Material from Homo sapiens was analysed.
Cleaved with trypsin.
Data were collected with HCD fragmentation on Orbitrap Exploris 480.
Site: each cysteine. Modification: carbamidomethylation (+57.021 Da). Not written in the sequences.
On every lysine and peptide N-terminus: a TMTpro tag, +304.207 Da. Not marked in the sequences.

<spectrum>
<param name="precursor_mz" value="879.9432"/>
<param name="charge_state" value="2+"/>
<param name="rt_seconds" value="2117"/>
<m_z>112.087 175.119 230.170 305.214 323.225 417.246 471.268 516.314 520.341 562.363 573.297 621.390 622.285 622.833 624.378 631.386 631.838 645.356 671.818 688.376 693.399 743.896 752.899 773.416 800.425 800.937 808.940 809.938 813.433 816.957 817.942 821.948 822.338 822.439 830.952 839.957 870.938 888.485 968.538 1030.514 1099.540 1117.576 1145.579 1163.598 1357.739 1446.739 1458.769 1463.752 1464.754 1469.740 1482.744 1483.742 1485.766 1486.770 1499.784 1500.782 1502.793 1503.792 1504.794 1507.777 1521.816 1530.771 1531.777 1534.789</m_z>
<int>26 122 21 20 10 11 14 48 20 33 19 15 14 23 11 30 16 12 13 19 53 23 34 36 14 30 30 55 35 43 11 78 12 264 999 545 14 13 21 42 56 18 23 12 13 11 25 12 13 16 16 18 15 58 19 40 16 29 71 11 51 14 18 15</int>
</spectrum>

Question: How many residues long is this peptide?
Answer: Its length is 11 residues.

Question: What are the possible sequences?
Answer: TRS[Phospho]QEQEVLER, 99%

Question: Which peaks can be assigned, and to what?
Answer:
- 112.09: Imm-R-NH3
- 175.12: y1
- 305.21: tag ion
- 417.25: y3
- 516.31: y4
- 562.36: b2
- 573.30: b7-H3PO4++
- 622.29: b7++
- 622.83: b8-H3PO4++
- 631.39: b3-H3PO4
- 645.36: y5
- 671.82: b8++
- 743.90: b10-H3PO4++
- 773.42: y6
- 830.95: parent-H3PO4++
- 870.94: parent-H2O++
- 888.49: b5-H3PO4
- 1030.51: y8
- 1099.54: y9-H3PO4
- 1145.58: b7-H3PO4
- 1357.74: b9-H3PO4
- 1486.77: b10-H3PO4

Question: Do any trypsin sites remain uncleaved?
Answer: 1 skipped, after R2.

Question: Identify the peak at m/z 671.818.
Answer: The peak at m/z 671.818 is the ion b8++, which here means the first 8 residues (TRSQEQEV), charge 2+.

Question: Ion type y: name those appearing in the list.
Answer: y1, y3, y4, y5, y6 and y8.